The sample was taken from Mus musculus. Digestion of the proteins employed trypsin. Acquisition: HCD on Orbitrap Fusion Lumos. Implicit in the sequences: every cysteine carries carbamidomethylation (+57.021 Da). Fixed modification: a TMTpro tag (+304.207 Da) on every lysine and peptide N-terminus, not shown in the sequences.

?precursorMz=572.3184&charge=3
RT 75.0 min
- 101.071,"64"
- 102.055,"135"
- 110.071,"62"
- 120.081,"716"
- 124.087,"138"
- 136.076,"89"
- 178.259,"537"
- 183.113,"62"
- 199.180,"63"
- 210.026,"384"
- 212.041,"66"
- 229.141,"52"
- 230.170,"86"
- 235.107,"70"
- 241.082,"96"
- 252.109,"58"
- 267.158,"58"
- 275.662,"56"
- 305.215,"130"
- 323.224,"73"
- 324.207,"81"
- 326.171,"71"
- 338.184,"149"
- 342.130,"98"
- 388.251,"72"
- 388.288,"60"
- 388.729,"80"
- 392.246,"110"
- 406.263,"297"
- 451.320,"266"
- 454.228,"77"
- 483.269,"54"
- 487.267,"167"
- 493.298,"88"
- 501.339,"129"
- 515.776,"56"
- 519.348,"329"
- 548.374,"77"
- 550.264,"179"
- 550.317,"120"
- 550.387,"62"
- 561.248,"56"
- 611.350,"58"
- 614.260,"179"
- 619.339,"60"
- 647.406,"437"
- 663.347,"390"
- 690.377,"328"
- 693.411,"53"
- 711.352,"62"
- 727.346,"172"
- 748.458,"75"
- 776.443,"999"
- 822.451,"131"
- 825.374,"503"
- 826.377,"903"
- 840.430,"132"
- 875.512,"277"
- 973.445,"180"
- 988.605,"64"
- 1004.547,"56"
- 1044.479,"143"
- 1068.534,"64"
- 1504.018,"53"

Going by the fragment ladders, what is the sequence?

Precursor m/z 572.3184, charge 3+, neutral mass 1713.933 Da.

y-ion ladder, read starting at the C-terminus, from H2O plus a proton (19.018):
y2 338.184: +319.166 = possibly R + Y
y4 614.260: +276.076 = possibly E + M(+15.99)
y5 727.346: +113.086 = L/I
y6 840.430: +113.084 = L/I
y8 1068.534: +228.104 = possibly D + L/I, or E + V, or M + P, or N + N
From the final y ion to the whole peptide (MH+): 646.41 = possibly R + W, after taking off the terminal +304.21

b ions: N-terminus first, starting mass one proton (1.007):
b1 406.263: +405.256 = T with the terminal +304.21
b2 519.348: +113.085 = L/I
b3 647.406: +128.058 = Q
b4 776.443: +129.037 = E
b5 875.512: +99.069 = V
b6 988.605: +113.093 = L/I

So far the sequence reads TLQEVLL{276.076}{319.166}, with masses in place of the unread parts. L stands for leucine or isoleucine, which have the same mass.

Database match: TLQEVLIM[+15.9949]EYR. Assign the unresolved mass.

The gap of 276.076 is M[+15.9949]E, calculated 276.078.
The gap of 319.166 is YR, calculated 319.164.
Whole peptide: calculated 1713.930 Da, measured 1713.933.

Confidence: 0.99
Fragment annotation: [(338.18, "y(2)"), (614.26, "y(4)"), (727.35, "y(5)"), (840.43, "y(6)"), (1068.53, "y(8)"), (406.26, "b(1)"), (519.35, "b(2)"), (647.41, "b(3)"), (776.44, "b(4)"), (875.51, "b(5)"), (988.61, "b(6)"), (550.26, "y(4)-64"), (663.35, "y(5)-64"), (1004.55, "y(8)-64"), (501.34, "b(2)-18"), (748.46, "a(4)"), (101.07, "imm(Q)"), (102.06, "imm(E)"), (136.08, "imm(Y)"), (305.22, "cleaved tag")]